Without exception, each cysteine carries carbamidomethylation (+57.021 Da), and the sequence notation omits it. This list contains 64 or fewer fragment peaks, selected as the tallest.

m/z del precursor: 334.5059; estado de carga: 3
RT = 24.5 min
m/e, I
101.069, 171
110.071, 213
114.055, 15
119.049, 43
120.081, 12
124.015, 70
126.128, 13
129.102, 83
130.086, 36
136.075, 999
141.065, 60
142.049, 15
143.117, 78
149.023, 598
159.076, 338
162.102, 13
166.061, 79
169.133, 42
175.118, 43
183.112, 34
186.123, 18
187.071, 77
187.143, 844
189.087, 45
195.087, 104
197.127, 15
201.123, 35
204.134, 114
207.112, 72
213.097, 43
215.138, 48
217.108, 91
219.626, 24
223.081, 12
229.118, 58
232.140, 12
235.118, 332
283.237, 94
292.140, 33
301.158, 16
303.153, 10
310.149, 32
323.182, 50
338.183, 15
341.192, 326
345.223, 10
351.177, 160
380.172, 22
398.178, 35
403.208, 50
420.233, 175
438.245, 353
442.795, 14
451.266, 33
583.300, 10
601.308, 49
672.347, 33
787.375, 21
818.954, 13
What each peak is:
y2+	204.134
y3+	341.192
y4+	438.245
y4++	219.626
y5+	601.308
y5++	301.158
y6+	672.347
y7+	787.375
b2+	215.138
y1-H2O+	129.102
y1-NH3+	130.086
y2-H2O+	186.123
y3-H2O+	323.182
y4-H2O+	420.233
b2-H2O+	197.127
a2+	187.143
internal DA-CO	159.076
internal DA	187.071
internal HG	195.087
internal LD-CO	201.123
internal LD	229.118
internal PH	235.118
internal PHG	292.140
internal YPH	398.178
imm. H	110.071
imm. Y	136.075
Proposed peptides:
  TLDAYPHGK - secure
PTMs: none
Elemental formula: C45H68N12O14
Share of listed intensity explained: 69%
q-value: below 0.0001
From protein: Bacterial repeat domain-containing protein (HMPREF9195_01529, A0AA87TEI9)
Location: 359-367
Residues whose order the peaks leave open: T1-L2, G8-K9

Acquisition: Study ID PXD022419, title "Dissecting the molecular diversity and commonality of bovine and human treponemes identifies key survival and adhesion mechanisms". Conditions of this sample: material: cell pellet. Digested with trypsin. Data were collected on Q Exactive.